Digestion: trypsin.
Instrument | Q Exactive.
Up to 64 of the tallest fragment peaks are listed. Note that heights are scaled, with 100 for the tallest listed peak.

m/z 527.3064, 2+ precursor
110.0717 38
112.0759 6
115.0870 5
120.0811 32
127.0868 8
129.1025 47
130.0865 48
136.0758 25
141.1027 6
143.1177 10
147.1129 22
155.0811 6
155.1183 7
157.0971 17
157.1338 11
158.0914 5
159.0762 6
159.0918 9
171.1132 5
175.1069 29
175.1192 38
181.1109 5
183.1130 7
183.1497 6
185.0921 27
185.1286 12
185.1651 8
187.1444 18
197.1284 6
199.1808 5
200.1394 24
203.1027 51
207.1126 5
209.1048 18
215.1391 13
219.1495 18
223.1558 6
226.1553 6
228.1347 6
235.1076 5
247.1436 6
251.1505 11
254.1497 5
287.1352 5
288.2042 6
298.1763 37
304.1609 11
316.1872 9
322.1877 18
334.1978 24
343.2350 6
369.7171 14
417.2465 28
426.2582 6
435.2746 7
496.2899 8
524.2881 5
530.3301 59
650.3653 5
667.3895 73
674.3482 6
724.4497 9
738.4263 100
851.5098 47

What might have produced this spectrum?
TTIAHLIER
Conf.: 0.99

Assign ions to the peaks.
* 110.0717 = imm(H)
* 157.1338 = int IA-CO
* 158.0914 = y1-NH3
* 175.1069 = a2
* 175.1192 = y1
* 185.0921 = b2-H2O
* 185.1286 = int IA
* 187.1444 = int TI-CO
* 197.1284 = int TI-H2O
* 203.1027 = b2
* 209.1048 = int AH
* 215.1391 = int TI
* 223.1558 = int HL-CO
* 251.1505 = int HL
* 287.1352 = y2-NH3
* 298.1763 = b3-H2O
* 304.1609 = y2
* 316.1872 = b3
* 322.1877 = int IAH
* 334.1978 = y5++
* 369.7171 = y6++
* 417.2465 = y3
* 426.2582 = y7++
* 435.2746 = int IAHL
* 496.2899 = a5
* 524.2881 = b5
* 530.3301 = y4
* 650.3653 = y5-NH3
* 667.3895 = y5
* 738.4263 = y6
* 851.5098 = y7